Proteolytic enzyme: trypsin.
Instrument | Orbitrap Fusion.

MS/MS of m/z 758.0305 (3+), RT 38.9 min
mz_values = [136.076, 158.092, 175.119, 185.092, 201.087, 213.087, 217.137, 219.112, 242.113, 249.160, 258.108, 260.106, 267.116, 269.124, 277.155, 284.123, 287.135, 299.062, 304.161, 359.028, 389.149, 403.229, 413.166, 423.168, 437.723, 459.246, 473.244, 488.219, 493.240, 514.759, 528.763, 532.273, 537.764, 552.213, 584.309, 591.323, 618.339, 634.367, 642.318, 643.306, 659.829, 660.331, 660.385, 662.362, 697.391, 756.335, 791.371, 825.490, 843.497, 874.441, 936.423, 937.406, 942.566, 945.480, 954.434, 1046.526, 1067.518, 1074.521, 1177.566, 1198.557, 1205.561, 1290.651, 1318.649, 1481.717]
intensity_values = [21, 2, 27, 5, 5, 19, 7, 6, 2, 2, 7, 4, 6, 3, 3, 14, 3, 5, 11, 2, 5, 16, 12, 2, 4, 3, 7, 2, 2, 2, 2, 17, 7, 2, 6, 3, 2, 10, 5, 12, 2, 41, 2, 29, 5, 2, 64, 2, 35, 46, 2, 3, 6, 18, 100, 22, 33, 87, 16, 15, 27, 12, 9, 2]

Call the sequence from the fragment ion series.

The precursor at m/z 758.0305, charge 3+, has a neutral mass of 2271.070 Da.

y series, C-terminal residue first, counted from water plus a proton (19.018):
y1 175.119: +156.101 = R
y2 304.161: +129.042 = E
y3 403.229: +99.068 = V
y4 532.273: +129.044 = E
y5 660.331: +128.058 = Q
y6 791.371: +131.040 = M
y7 954.434: +163.063 = Y
y8 1067.518: +113.084 = L/I
y9 1198.557: +131.039 = M
Taking the last y ion from MH+ leaves 1073.52 = unidentified residues

The b ions, taken from the N-terminus, build up from a proton (1.007):
b ion 591.323: +590.316 = unidentified residues
b ion 662.362: +71.039 = A
b ion 874.441: +212.079 = possibly D + P (order not shown)
b ion 945.480: +71.039 = A
b ion 1074.521: +129.041 = E
b ion 1205.561: +131.040 = M
b ion 1318.649: +113.088 = L/I
b ion 1481.717: +163.068 = Y

Together the steps give {590.316}A{212.079}AEMLYMQEVER, with each open stretch written as its mass. L is written for L/I.

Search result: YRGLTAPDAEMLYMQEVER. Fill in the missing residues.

- YRGLT: calculated 590.318, observed 590.316
- PD: calculated 212.080, observed 212.079
The whole peptide comes to 2271.066 Da, against 2271.070 measured.

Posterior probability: 0.99
Peak assignments: y7 = 954.43, b10 = 1074.52, y6 = 791.37, b8 = 874.44, y5 = 660.33, y8 = 1067.52, b6 = 662.36, b11 = 1205.56, y1 = 175.12, a10 = 1046.53, immonium Y = 136.08, internal-PD = 213.09, b9 = 945.48, y4 = 532.27, a11 = 1177.57, y3 = 403.23, y9 = 1198.56, internal-APD = 284.12, internal-PDAE = 413.17, a12 = 1290.65, y5-NH3 = 643.31, y2 = 304.16, a6 = 634.37, b12 = 1318.65, internal-QE = 258.11, b9(2+) = 473.24, b10(2+) = 537.76, internal-AE = 201.09, y5-H2O = 642.32, internal-PD-CO = 185.09, internal-MQE = 389.15, internal-MQ = 260.11, b8(2+) = 437.72, internal-LY = 277.16, b5 = 591.32, y7-NH3 = 937.41, y2-NH3 = 287.14, internal-YMQ = 423.17, y1-NH3 = 158.09, internal-MQEV = 488.22, b12(2+) = 659.83, b13 = 1481.72, internal-YMQE = 552.21, internal-LY-CO = 249.16, y7-H2O = 936.42, b10-H2O(2+) = 528.76